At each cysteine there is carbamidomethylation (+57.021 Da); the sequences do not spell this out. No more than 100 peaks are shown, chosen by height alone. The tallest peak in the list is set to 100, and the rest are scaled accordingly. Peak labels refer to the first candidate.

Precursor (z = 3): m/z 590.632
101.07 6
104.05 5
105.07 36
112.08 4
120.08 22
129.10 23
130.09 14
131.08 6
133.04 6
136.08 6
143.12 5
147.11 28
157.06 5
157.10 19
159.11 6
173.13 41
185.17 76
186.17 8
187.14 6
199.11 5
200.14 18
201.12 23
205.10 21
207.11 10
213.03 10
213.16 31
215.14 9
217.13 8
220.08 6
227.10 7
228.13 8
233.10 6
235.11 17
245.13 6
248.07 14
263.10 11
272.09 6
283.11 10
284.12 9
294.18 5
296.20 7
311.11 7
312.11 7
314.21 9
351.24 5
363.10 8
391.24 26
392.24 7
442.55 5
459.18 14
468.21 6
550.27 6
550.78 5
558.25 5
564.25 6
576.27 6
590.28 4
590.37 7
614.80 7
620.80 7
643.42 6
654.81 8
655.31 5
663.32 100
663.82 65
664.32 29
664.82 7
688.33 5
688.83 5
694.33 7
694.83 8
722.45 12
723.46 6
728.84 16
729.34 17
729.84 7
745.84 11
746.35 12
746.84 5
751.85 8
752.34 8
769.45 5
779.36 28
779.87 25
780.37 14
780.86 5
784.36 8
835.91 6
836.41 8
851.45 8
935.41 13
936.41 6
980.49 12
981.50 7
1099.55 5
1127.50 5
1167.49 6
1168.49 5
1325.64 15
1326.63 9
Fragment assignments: 147.11: y1; 294.18: y2; 391.24: y3; 1099.55: y8; 550.27: y8 2+; 614.80: y9 2+; 1325.64: y10; 663.32: y10 2+; 728.84: y11 2+; 779.36: y12 2+; 835.91: y13 2+; 213.16: b2; 314.21: b3; 129.10: y1-H2O; 130.09: y1-NH3; 654.81: y10-NH3 2+; 296.20: b3-H2O; 185.17: a2; 101.07: imm Q; 104.05: imm M; 120.08: imm F; 133.04: imm C(cam); 136.08: imm Y; 186.17: a2 iso1; 392.24: y3 iso1; 550.78: y8 2+ iso1; 655.31: y10-NH3 2+ iso1; 663.82: y10 2+ iso1; 664.32: y10 2+ iso2; 664.82: y10 2+ iso3; 729.34: y11 2+ iso1; 729.84: y11 2+ iso2; 779.87: y12 2+ iso1; 780.37: y12 2+ iso2; 780.86: y12 2+ iso3; 1326.63: y10 iso1
ID: VLTMPETCRYQPFK
Confidence: 99%
Modifications: only the fixed ones; Calculated mass: 1768.8640 Da; Matched intensity: 52%; Bonds covered: 9 of 13; Protein: 26S proteasome non-ATPase regulatory subunit 1 (PSMD1, Q99460); Position in protein: 891-904; Species: Homo sapiens; Observed mass: 1768.874 Da; Residues the ladder does not order: T7-Q11

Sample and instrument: The specimen is from Homo sapiens. Sample conditions: material: colorectal tissue, microdissected cells (FFPE); clinical group: cancer. Protein cleavage by trypsin. Fragmentation type: HCD.